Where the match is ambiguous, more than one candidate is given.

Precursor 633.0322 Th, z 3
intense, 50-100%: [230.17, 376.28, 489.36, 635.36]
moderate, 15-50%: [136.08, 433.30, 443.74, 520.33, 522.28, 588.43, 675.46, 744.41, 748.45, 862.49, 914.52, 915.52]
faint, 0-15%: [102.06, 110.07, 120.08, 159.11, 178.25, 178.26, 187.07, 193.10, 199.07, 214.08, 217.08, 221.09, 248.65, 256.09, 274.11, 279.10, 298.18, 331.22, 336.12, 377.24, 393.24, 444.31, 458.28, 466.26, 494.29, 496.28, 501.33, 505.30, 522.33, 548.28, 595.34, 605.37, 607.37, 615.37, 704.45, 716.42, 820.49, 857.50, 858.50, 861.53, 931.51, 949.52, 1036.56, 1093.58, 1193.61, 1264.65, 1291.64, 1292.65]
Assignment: [+229.1629]-YEILNSSGESVLK[+229.1629], 99%
Chemical formula: C79[13C]8H143N17[15N]2O27
Monoisotopic mass: 1896.0610 Da
Precursor error: +7.3 ppm
Intensity explained: 61%
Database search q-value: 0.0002
Protein: 1,4-alpha-glucan branching enzyme GlgB (glgB, B8G1G7)
Residues: 113-125
Measured neutral mass: 1896.075 Da
Annotation: 102.06 imm. E; 136.08 imm. Y; 187.07 int GE; 199.07 int ES-H2O; 217.08 int ES; 230.17 cleaved tag; 256.09 int SGE-H2O; 274.11 int SGE; 376.28 y1+; 393.24 b1+; 489.36 y2+; 494.29 a2+; 522.28 b2+; 588.43 y3+; 607.37 a3+; 635.36 b3+; 675.46 y4+; 744.41 y12-NH3++; 748.45 b4+; 861.53 y6+; 862.49 b5+; 931.51 b6-H2O+; 949.52 b6+; 1036.56 b7+; 1093.58 b8+; 1291.64 b10-H2O+; 1292.65 b10-H2O+ 13C

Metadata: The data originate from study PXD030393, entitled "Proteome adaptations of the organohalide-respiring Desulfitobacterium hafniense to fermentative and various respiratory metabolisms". In terms of species, the sample is from Desulfitobacterium hafniense DCB-2. The enzyme used for digestion was trypsin. Instrument: Orbitrap Fusion Lumos (fragmentation by HCD).